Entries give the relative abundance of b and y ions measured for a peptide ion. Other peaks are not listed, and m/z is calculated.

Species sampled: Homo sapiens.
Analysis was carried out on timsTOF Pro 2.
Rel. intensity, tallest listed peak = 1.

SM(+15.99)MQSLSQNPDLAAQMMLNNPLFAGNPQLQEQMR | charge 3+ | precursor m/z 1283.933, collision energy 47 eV
306.16, 0.580 [y2]
494.17, 0.661 [b4]
691.32, 0.457 [y5]
694.29, 0.161 [b6]
709.85, 0.154 [y12++]
909.38, 0.519 [b8]
928.96, 0.420 [y16++]
1029.51, 1.000 [y8]
1200.58, 0.457 [y10]
1216.09, 0.525 [y21++]
1271.62, 0.370 [y11]
1348.59, 0.296 [b12]
1419.62, 0.438 [b13]

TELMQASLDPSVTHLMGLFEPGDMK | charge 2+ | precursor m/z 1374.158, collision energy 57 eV
278.15, 0.819 [y2]
450.20, 0.463 [y4]
547.25, 0.832 [y5]
674.32, 0.517 [b6]
761.35, 0.751 [b7]
936.45, 0.510 [y8]
989.46, 0.396 [b9]
993.47, 0.456 [y9]
1373.66, 0.242 [b13]
1374.65, 1.000 [y12]

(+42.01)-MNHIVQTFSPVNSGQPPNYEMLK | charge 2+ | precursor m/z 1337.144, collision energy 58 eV
637.31, 0.500 [b5]
894.44, 0.337 [y7]
1100.52, 0.761 [b9]
1119.55, 0.478 [y9]
1176.57, 1.000 [y10]
1263.60, 0.109 [y11]
1296.64, 0.261 [b11]

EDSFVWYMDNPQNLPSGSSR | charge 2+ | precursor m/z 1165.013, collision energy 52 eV
349.18, 0.193 [y3]
578.25, 0.474 [b5]
590.29, 1.000 [y6]
703.37, 0.682 [y7]
927.39, 0.511 [b7]
1042.53, 0.296 [y10]
1156.57, 0.341 [y11]
1402.64, 0.481 [y13]

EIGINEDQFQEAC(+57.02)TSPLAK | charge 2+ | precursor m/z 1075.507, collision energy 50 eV
300.16, 0.986 [b3]
428.29, 0.414 [y4]
527.28, 0.862 [b5]
776.40, 1.000 [y7]
847.43, 0.414 [y8]
976.48, 0.531 [y9]
1046.48, 0.386 [b9]
1251.60, 0.069 [y11]

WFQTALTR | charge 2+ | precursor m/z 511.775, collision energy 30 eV
389.25, 0.221 [y3]
460.29, 0.126 [y4]
561.34, 1.000 [y5]
634.30, 0.251 [b5]
689.39, 0.547 [y6]
836.46, 0.031 [y7]

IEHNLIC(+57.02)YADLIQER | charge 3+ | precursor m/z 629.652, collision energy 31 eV
432.22, 0.424 [y3]
440.72, 0.767 [b7++]
494.24, 0.415 [b4]
522.25, 0.559 [b8++]
545.30, 1.000 [y4]
607.32, 0.462 [b5]
615.28, 0.513 [b10++]
658.39, 0.373 [y5]
720.40, 0.746 [b6]
773.42, 0.288 [y6]
844.45, 0.623 [y7]
880.43, 0.038 [b7]
1007.52, 0.322 [y8]
1043.50, 0.352 [b8]
1167.55, 0.191 [y9]
1229.56, 0.042 [b10]

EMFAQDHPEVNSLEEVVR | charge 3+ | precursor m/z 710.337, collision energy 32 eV
373.26, 0.498 [y3]
408.16, 0.137 [b3]
416.23, 0.488 [y7++]
473.25, 0.621 [y8++]
502.30, 0.365 [y4]
607.25, 0.365 [b5]
631.34, 1.000 [y5]
635.84, 0.474 [y11++]
704.36, 0.753 [y12++]
744.43, 0.427 [y6]
761.88, 0.483 [y13++]
825.91, 0.407 [y14++]
831.46, 0.365 [y7]
861.43, 0.464 [y15++]
878.88, 0.502 [b15++]
934.96, 0.820 [y16++]
945.50, 0.322 [y8]
1000.48, 0.365 [y17++]
1044.57, 0.308 [y9]
1173.61, 0.242 [y10]
1184.50, 0.246 [b10]
1270.66, 0.275 [y11]

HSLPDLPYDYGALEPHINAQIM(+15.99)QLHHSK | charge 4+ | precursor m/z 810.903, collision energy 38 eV
338.18, 1.000 [b3]
371.20, 0.751 [y3]
380.70, 0.781 [b7++]
435.24, 0.403 [b4]
508.26, 0.408 [y4]
550.26, 0.662 [b5]
621.35, 0.428 [y5]
629.79, 0.597 [b11++]
663.35, 0.512 [b6]
749.41, 0.313 [y6]
760.40, 0.224 [b7]
835.43, 1.000 [y14++]
896.44, 0.279 [y7]
1020.53, 0.806 [y18++]
1038.49, 0.766 [b9]
1241.10, 0.448 [y21++]
1258.57, 0.413 [b11]
1435.75, 0.368 [y12]

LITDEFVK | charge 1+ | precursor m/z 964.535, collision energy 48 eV
393.25, 0.979 [y3]
443.25, 0.644 [b4]
522.29, 0.952 [y4]
572.29, 0.151 [b5]
637.32, 0.712 [y5]
719.36, 1.000 [b6]
738.37, 0.870 [y6]
818.43, 0.596 [b7]
851.45, 0.363 [y7]

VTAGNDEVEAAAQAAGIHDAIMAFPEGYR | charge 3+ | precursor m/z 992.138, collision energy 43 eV
395.20, 0.229 [y3]
558.25, 0.336 [b6]
621.30, 0.238 [y5]
687.29, 0.353 [b7]
703.83, 0.242 [y12++]
768.37, 0.336 [y6]
786.36, 0.356 [b8]
788.88, 0.385 [y14++]
839.40, 0.266 [y7]
859.92, 0.254 [y16++]
915.41, 0.295 [b9]
923.95, 0.348 [y17++]
946.44, 0.373 [b20++]
959.47, 0.037 [y18++]
986.44, 1.000 [b10]
994.99, 0.279 [y19++]
1030.50, 0.271 [y20++]
1095.03, 0.508 [y21++]
1128.52, 0.312 [b12]
1144.56, 0.381 [y22++]
1209.08, 0.385 [y23++]
1266.59, 0.447 [y24++]
1269.59, 0.348 [y11]
1352.13, 0.553 [y26++]
1406.65, 0.045 [y12]
1438.17, 0.389 [y28++]